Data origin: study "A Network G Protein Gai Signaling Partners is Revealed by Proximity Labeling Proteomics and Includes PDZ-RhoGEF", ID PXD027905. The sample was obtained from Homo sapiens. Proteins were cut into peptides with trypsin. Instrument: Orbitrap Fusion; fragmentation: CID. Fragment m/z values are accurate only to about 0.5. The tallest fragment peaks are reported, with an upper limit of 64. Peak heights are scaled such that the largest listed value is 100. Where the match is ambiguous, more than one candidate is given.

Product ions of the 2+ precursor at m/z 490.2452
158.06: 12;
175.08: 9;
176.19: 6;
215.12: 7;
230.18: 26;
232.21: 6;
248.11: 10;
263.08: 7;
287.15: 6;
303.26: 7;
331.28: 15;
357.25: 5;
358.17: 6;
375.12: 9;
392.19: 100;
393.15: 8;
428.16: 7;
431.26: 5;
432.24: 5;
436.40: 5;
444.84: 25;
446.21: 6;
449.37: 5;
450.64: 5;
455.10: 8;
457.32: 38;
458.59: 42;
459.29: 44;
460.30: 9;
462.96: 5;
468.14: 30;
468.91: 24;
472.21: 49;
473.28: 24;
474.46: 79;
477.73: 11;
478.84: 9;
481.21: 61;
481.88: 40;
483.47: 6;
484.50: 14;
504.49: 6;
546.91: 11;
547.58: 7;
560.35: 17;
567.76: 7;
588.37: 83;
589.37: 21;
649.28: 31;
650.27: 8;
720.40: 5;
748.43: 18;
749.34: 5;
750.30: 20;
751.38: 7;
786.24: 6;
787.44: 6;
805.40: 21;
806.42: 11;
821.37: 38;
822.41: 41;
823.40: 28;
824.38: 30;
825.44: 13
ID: [+229.1629]-TGAEC[+57.0215]GR
Match confidence: 0.98
Alternative assignments: none
Modified residues: a TMT 6/10/11-plex tag on the N-terminus and carbamidomethylation on C5 | Formula: C35[13C]4H67N12[15N]O14S | Error: +0.3 ppm | Backbone bonds with an ion: 5 of 6 | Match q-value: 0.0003 | Observed mass: 978.476 Da | Order not shown by the fragments: G2-A3
Interpreted peaks: y1-NH3 158.06 | y1 175.08 | y2-NH3 215.12 | y2 232.21 | a1 303.26 | b1 331.28 | y3-NH3 375.12 | y3 392.19 | y3 M+1 393.15 | a3 431.26 | b3 459.29 | b3 M+1 460.30 | parent-H2O^2 481.21 | a4 560.35 | b4 588.37 | b4 M+1 589.37 | y6 649.28 | y6 M+1 650.27 | a5 720.40 | b5 748.43 | b5 M+1 749.34 | b6 805.40 | b6 M+1 806.42